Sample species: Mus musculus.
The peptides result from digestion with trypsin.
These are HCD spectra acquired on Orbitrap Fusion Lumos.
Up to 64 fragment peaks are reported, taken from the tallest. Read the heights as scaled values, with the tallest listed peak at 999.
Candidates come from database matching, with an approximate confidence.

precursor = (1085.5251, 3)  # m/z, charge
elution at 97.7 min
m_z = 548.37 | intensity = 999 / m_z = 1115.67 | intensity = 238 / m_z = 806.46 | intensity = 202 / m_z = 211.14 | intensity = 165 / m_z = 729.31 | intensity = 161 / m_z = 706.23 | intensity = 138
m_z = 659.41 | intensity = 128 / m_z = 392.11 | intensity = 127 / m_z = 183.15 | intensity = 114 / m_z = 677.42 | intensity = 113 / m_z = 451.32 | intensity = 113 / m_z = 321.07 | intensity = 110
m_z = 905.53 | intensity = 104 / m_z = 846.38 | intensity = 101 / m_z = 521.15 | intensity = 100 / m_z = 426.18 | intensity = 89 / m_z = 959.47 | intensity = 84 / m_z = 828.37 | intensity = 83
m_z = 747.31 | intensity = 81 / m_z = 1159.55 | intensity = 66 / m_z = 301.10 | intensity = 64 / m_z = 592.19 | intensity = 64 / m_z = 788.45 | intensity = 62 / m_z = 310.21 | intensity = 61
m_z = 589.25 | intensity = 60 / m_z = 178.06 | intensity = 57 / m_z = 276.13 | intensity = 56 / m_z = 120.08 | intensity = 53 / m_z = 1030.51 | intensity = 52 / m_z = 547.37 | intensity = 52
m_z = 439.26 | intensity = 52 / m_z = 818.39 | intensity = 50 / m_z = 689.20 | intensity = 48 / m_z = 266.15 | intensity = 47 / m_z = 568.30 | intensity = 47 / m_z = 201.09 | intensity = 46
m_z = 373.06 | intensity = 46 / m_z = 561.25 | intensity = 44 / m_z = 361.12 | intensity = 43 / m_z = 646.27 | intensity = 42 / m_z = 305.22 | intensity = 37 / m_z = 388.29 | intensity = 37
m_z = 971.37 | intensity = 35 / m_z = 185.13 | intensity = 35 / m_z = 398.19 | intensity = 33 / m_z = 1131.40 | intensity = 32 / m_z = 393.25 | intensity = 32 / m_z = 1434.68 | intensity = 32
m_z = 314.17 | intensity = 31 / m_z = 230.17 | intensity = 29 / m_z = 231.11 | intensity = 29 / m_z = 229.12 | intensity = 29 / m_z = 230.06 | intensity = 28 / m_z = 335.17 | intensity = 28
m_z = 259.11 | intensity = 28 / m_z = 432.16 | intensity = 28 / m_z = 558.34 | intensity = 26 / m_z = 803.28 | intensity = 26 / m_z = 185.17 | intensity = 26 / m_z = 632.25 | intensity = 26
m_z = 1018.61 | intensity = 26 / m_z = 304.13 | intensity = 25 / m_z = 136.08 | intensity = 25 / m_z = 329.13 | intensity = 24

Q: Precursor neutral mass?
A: Evaluating 3 × (m/z − 1.00728) gives 3253.553 Da.

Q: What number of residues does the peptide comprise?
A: The peptide has 26 residues.

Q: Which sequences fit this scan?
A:
1. C[+57.0215]C[+57.0215]AEANPPAC[+57.0215]YGTVLAEFQPLVEEPK[+304.2071] 99%

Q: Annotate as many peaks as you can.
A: 451.32 is y1 +K[+304.2071]; 548.37 is y2 +P; 677.42 is y3 +E; 806.46 is y4 +E; 905.53 is y5 +V; 1018.61 is y6 +L; 1115.67 is y7 +P; 558.34 is y7++; 321.07 is b2 +C[+57.0215]C[+57.0215]; 392.11 is b3 +A; 521.15 is b4 +E; 592.19 is b5 +A; 706.23 is b6 +N; 803.28 is b7 +P; 971.37 is b9 +PA; 1131.40 is b10 +C[+57.0215]; 659.41 is y3-H2O; 788.45 is y4-H2O; 689.20 is b6-NH3; 183.15 is internal-PL-CO; 185.13 is internal-LA; 201.09 is internal-AE; 211.14 is internal-PL; 229.12 is internal-VE; 266.15 is internal-PPA; 276.13 is internal-FQ; 310.21 is internal-PLV; 314.17 is internal-LAE; 329.13 is internal-PAC[+57.0215]; 361.12 is internal-C[+57.0215]AE; 426.18 is internal-PPAC[+57.0215]; 432.16 is internal-C[+57.0215]AEA; 439.26 is internal-PLVE; 568.30 is internal-PLVEE; 589.25 is internal-PPAC[+57.0215]Y; 646.27 is internal-PPAC[+57.0215]YG; 120.08 is immonium F; 136.08 is immonium Y; 305.22 is intact tag

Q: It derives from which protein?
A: Albumin (Alb, P07724), residues 384 to 409.

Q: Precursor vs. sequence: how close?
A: Calculated m/z 1085.5212 implies an error of +3.6 ppm.